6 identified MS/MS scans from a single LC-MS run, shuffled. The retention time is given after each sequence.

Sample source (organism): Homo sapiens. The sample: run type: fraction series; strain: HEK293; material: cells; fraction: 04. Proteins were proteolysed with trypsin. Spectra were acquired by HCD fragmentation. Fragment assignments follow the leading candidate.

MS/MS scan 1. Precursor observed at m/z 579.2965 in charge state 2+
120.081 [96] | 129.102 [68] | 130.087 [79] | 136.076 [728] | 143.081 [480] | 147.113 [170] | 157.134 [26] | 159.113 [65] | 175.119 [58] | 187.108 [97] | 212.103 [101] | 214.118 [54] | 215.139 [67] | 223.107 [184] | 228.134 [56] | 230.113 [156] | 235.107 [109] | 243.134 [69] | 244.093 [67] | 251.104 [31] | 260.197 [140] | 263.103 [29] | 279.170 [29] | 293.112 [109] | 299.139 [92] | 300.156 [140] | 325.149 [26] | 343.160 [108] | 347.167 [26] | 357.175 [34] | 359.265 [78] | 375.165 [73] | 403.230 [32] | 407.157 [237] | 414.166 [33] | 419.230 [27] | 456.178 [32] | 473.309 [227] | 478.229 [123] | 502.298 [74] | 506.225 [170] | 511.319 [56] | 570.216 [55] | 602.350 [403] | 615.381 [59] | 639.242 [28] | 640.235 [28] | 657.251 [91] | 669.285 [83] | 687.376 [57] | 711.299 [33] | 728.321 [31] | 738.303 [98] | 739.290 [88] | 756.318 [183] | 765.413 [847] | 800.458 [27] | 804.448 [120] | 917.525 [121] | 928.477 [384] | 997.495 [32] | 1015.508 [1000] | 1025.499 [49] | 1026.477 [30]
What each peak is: 147.113 y1, 260.197 y2, 359.265 y3, 473.309 y4, 602.350 y5, 765.413 y6, 928.477 y7, 1015.508 y8, 143.081 b1, 230.113 b2, 129.102 y1-H2O, 130.087 y1-NH3, 997.495 y8-H2O, 212.103 b2-H2O, 375.165 b3-H2O, 214.118 internal NV, 223.107 internal SY-CO, 244.093 internal EN, 251.104 internal SY, 293.112 internal YE, 325.149 internal ENV-H2O, 343.160 internal ENV, 407.157 internal YEN, 414.166 internal SYY, 456.178 internal YYE, 506.225 internal YENV, 570.216 internal YYEN, 136.076 immonium Y
Plausible peptides:
* (+43.01)-VSYYENVIK, probability 99%
Retention time: 27.6 min

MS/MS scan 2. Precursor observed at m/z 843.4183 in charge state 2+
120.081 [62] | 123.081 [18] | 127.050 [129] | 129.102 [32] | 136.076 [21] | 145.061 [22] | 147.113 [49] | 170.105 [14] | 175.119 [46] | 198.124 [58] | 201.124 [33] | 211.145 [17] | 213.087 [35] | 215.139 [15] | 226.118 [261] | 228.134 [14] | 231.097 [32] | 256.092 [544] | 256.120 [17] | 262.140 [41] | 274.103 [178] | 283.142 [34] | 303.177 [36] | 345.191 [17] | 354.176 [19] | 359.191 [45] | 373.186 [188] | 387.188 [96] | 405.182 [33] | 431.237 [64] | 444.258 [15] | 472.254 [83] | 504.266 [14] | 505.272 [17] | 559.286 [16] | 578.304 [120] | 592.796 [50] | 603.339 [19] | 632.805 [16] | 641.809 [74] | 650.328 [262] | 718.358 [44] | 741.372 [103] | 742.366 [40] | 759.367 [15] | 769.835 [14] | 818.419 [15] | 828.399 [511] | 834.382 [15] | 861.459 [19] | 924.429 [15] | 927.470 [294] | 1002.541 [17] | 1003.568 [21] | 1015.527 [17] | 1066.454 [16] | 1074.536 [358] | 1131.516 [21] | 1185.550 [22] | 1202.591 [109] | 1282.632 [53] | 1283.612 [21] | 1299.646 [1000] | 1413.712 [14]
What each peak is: 175.119 y1, 303.177 y2, 431.237 y3, 578.304 y4, 741.372 y5, 828.399 y6, 927.470 y7, 1074.536 y8, 1202.591 y9, 1299.646 y10, 650.328 y10²⁺, 145.061 b1, 274.103 b2, 387.188 b3, 759.367 b6, 592.796 y9-H2O²⁺, 1282.632 y10-NH3, 641.809 y10-NH3²⁺, 256.092 b2-H2O, 359.191 a3, 198.124 internal PQ-CO, 211.145 internal LP, 226.118 internal PQ, 373.186 internal PQF, 472.254 internal PQFV, 559.286 internal PQFVS, 120.081 immonium F, 136.076 immonium Y
Plausible peptides:
* (+43.01)-TELPQFVSYFQQR, probability 99%
Retention time: 32.8 min

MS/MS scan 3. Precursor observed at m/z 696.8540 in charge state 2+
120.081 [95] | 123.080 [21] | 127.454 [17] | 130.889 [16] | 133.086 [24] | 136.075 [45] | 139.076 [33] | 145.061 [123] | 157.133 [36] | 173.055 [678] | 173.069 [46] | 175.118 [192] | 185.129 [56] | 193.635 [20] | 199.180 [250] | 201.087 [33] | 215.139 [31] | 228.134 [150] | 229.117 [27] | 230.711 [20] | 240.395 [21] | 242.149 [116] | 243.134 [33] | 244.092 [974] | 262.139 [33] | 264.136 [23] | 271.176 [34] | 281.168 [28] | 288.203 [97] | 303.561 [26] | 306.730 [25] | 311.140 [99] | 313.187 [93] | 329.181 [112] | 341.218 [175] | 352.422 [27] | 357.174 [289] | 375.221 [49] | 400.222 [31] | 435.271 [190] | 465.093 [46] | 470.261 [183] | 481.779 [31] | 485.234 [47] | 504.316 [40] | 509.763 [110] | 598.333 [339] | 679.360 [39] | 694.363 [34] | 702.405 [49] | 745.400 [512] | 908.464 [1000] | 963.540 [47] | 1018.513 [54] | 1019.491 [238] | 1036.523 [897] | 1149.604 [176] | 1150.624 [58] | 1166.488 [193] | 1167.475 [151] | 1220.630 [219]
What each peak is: 175.118 y1, 288.203 y2, 435.271 y3, 598.333 y4, 745.400 y5, 908.464 y6, 1036.523 y7, 1149.604 y8, 173.055 b1, 244.092 b2, 357.174 b3, 485.234 b4, 271.176 y2-NH3, 1019.491 y7-NH3, 145.061 a1, 329.181 a3, 157.133 internal AL-CO, 185.129 internal AL, 242.149 internal LQ, 311.140 internal YF, 313.187 internal ALQ, 120.081 immonium F, 136.075 immonium Y
Plausible peptides:
* (+43.01)-EALQYFYFLR, probability 99%
Retention time: 35.5 min

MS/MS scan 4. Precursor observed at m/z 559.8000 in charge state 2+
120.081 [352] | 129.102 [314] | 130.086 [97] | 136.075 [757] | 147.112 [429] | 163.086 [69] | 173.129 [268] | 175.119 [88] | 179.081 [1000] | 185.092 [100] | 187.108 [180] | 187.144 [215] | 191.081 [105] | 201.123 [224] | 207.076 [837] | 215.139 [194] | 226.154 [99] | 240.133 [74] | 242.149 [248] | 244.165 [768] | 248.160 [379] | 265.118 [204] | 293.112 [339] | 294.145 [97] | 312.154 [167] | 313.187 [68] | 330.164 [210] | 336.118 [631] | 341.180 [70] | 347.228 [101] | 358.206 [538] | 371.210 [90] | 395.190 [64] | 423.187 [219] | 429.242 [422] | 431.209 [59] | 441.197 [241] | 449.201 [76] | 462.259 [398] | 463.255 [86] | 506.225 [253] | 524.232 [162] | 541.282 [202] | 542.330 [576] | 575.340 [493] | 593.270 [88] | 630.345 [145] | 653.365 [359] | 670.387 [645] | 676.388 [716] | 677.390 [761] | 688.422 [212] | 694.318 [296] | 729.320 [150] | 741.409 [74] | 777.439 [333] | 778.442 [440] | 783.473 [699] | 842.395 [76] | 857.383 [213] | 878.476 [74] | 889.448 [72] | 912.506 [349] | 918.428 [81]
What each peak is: 147.112 y1, 244.165 y2, 358.206 y3, 429.242 y4, 542.330 y5, 670.387 y6, 783.473 y7, 912.506 y8, 207.076 b1, 336.118 b2, 449.201 b3, 129.102 y1-H2O, 130.086 y1-NH3, 226.154 y2-H2O, 341.180 y3-NH3, 653.365 y6-NH3, 179.081 a1, 242.149 internal LQ, 313.187 internal QLA, 136.075 immonium Y
Plausible peptides:
* (+43.01)-YELQLANPK, probability 90%
Retention time: 23.6 min

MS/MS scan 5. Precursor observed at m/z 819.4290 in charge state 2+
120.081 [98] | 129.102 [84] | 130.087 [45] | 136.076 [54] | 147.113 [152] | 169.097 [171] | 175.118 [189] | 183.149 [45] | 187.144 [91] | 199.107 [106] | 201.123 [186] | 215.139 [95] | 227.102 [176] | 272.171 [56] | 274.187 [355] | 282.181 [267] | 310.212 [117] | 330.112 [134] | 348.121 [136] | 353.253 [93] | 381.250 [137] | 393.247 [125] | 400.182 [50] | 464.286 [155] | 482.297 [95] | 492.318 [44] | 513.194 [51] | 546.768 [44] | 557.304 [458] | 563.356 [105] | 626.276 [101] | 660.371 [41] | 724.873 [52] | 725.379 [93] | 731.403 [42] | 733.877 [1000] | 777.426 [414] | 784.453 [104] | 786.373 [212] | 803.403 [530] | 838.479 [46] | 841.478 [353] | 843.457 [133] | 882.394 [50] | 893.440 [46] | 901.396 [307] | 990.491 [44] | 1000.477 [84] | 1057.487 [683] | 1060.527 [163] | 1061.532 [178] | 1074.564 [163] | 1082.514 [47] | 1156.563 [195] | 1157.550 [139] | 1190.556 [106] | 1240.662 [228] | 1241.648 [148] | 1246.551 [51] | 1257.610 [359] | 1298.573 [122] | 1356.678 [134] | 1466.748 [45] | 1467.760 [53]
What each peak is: 175.118 y1, 274.187 y2, 557.304 y5, 786.373 y7, 901.396 y8, 1000.477 y9, 1057.487 y10, 1156.563 y11, 1257.610 y12, 1356.678 y13, 169.097 b2, 282.181 b3, 381.250 b4, 482.297 b5, 464.286 b5-H2O, 563.356 b6-H2O, 353.253 a4, 310.212 internal PIV
Plausible peptides:
* APIVTVGVN(+0.98)NDPADVR, probability 98%
Retention time: 20.4 min

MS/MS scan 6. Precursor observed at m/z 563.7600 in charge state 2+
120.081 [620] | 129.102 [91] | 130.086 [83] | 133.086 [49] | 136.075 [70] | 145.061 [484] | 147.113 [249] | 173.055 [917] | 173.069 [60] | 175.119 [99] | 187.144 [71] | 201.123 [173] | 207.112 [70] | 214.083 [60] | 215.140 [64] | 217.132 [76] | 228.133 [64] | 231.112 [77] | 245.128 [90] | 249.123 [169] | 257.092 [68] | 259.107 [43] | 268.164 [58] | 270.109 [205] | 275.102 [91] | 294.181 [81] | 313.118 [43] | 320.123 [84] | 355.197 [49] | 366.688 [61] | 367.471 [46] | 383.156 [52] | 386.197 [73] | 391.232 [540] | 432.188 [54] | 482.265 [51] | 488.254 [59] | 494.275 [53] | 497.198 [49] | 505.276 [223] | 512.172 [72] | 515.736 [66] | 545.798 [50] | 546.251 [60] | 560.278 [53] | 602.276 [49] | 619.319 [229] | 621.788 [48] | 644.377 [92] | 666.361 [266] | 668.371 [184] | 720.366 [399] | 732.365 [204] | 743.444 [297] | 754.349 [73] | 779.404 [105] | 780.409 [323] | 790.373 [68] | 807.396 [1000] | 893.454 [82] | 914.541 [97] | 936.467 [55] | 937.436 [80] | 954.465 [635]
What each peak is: 147.113 y1, 294.181 y2, 391.232 y3, 505.276 y4, 619.319 y5, 720.366 y6, 807.396 y7, 954.465 y8, 173.055 b1, 320.123 b2, 129.102 y1-H2O, 130.086 y1-NH3, 488.254 y4-NH3, 790.373 y7-NH3, 937.436 y8-NH3, 145.061 a1, 217.132 internal PF-CO, 245.128 internal PF, 120.081 immonium F
Plausible peptides:
* (+43.01)-EFSTNNPFK, probability 99%
Retention time: 24.5 min